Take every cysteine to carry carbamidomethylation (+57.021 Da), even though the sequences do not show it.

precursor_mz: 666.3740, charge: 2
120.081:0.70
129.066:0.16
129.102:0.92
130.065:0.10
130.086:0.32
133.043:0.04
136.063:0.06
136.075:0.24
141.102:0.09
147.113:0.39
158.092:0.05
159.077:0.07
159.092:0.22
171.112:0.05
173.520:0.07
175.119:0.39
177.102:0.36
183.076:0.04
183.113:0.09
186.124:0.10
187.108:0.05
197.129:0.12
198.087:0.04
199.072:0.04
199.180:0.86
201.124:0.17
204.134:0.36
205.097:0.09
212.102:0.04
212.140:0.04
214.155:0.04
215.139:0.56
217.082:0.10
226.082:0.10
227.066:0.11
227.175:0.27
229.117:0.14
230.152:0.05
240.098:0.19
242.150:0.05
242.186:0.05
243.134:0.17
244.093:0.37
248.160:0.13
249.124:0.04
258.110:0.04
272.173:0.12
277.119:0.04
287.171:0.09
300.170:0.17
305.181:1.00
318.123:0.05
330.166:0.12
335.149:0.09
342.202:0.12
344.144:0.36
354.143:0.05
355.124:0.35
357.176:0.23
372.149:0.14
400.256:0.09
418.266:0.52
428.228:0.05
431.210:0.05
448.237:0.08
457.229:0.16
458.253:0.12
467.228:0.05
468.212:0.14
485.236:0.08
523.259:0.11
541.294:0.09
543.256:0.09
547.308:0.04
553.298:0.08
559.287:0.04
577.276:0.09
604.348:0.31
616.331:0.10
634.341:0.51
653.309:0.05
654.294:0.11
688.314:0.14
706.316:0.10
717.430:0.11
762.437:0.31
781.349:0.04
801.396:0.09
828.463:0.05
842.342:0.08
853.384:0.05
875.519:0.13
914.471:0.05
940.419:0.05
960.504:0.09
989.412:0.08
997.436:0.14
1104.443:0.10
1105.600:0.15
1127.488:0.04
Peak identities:
- y1, 147.113
- y2, 204.134
- y3, 305.181
- y4, 418.266
- y5, 547.308
- y6, 634.341
- y7, 762.437
- y8, 875.519
- b2, 227.175
- b3, 342.202
- b4, 457.229
- y1-H2O, 129.102
- y1-NH3, 130.086
- y2-H2O, 186.124
- y2-NH3, 187.108
- y3-H2O, 287.171
- y4-H2O, 400.256
- y6-H2O, 616.331
- a2, 199.180
- internal-SEL, 330.166
- internal-LDD, 344.144
- internal-SELT, 431.210
ID: LLDDLKSELTGK (prob. 99%)
Formula: C58H102N14O21
Calculated monoisotopic mass: 1330.7344 Da
Precursor mass error: -0.7 ppm
Share of listed intensity explained: 42%
Bonds covered: 10 of 11
Protein match: Annexin A5 (ANXA5, P08758)
Position in protein: 65-76
Taxon: Homo sapiens
Measured neutral mass: 1330.733 Da

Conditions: Sample origin: Homo sapiens. Tandem mass spectra were obtained by HCD.